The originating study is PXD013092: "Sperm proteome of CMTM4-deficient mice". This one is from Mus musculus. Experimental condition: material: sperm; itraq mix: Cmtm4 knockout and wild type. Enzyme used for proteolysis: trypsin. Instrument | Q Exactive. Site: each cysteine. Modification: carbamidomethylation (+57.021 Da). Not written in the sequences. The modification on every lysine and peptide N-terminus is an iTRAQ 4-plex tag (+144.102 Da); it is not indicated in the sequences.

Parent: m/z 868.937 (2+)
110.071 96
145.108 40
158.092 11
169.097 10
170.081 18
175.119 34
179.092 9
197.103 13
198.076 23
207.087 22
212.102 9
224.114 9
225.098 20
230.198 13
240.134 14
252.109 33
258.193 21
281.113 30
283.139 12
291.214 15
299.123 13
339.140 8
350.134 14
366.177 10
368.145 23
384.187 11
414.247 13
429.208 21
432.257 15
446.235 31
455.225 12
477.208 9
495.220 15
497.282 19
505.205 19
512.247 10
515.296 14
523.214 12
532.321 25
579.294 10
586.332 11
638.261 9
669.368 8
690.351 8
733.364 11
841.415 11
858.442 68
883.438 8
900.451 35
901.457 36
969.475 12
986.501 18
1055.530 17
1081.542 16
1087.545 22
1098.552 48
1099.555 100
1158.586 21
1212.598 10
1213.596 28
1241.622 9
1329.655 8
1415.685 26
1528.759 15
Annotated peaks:
175.119,y1
690.351,y6
858.442,y8
986.501,y9
1087.545,y10
1158.586,y11
258.193,b1
432.257,b3
579.294,b4
158.092,y1-NH3
841.415,y8-NH3
969.475,y9-NH3
1241.622,y12-CH4SO
1415.685,y14-CH4SO
414.247,b3-H2O
515.296,b4-CH4SO
586.332,b5-CH4SO
733.364,b6-H2O
230.198,a1
283.139,internal PAN
384.187,internal PANT
512.247,internal PANTQ
145.108,cleaved tag
Candidate: ISSM[Oxidation]ATQPANTQATR (near certain)
Mods: oxidation on M4
Chemical formula: C67[13C]3H121N22[15N]O26S
Monoisotopic mass: 1735.8645 Da
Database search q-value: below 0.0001
Organism: Mus musculus
Observed mass: 1735.859 Da